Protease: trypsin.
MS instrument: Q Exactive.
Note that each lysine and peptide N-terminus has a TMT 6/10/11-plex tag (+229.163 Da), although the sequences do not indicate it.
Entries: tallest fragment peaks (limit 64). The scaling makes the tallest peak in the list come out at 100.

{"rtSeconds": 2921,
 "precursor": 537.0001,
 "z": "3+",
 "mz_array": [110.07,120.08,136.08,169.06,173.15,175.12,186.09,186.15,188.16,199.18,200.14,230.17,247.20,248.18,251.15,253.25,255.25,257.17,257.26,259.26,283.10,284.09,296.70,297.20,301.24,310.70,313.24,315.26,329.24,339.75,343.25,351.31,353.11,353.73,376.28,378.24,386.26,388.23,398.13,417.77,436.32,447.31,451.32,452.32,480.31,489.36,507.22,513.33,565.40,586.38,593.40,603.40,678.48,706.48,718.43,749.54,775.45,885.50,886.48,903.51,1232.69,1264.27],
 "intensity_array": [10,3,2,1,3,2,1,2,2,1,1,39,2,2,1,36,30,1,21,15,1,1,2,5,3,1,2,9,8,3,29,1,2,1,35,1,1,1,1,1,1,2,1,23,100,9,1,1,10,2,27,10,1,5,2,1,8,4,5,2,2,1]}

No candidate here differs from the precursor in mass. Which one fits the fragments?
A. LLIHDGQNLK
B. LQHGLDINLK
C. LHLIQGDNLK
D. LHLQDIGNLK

C. Compare the matched b and y ions: 6 for A, 4 for B, 13 for C and 7 for D.

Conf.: very high, 99%
Interpreted peaks: 376.28 = y1, 489.36 = y2, 603.40 = y3, 718.43 = y4, 775.45 = y5, 388.23 = y5++, 903.51 = y6, 343.25 = b1, 480.31 = b2, 593.40 = b3, 297.20 = b3++, 706.48 = b4, 417.77 = b5++, 586.38 = y3-NH3, 885.50 = y6-H2O, 886.48 = y6-NH3, 315.26 = a1, 452.32 = a2, 565.40 = a3, 678.48 = a4, 186.09 = int(QG), 251.15 = int(HL), 110.07 = imm(H), 230.17 = cleaved tag